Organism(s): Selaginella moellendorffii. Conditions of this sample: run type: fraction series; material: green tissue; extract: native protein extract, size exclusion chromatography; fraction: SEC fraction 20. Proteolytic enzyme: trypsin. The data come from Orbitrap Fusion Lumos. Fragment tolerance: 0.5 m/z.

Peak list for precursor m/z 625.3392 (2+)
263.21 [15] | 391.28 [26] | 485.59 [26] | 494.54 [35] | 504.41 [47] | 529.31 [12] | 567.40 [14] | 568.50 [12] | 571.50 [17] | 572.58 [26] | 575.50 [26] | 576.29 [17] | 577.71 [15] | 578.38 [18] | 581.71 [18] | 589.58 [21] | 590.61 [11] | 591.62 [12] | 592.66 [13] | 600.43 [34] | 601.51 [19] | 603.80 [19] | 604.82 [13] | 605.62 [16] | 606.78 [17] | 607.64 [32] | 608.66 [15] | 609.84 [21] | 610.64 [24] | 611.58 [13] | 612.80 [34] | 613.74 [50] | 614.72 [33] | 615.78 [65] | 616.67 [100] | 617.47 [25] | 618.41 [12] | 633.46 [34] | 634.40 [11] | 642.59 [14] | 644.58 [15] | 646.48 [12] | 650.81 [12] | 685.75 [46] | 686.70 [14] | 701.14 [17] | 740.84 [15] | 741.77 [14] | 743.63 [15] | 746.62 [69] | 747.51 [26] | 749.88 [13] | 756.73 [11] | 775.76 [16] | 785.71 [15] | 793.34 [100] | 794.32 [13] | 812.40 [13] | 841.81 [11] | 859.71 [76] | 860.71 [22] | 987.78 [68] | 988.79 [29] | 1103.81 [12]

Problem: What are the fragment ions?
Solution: 616.67 -> p-H2O++, 859.71 -> y7+, 746.62 -> y6+, 987.78 -> y8+, 504.41 -> y4+ or b4+, 494.54 -> y8++, 633.46 -> y5+, 988.79 -> y8+ isotope, 391.28 -> b3+, 747.51 -> y6+ isotope, 860.71 -> y7+ isotope, 263.21 -> b2+, 1103.81 -> b9+, 634.40 -> y5+ isotope

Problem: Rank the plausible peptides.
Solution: VYQLLEDELK
Estimated confidence: 99%
Alternatives: none found

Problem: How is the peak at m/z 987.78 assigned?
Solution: m/z: 987.78 | Ion: y8+ | Description: the last 8 residues (QLLEDELK), charge 1+

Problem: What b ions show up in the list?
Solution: b2, b3 and b9.

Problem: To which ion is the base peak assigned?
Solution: The m/z 616.67 peak is p-H2O++, meaning the whole peptide after loss of water.

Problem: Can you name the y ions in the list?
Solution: y5, y6, y7 and y8.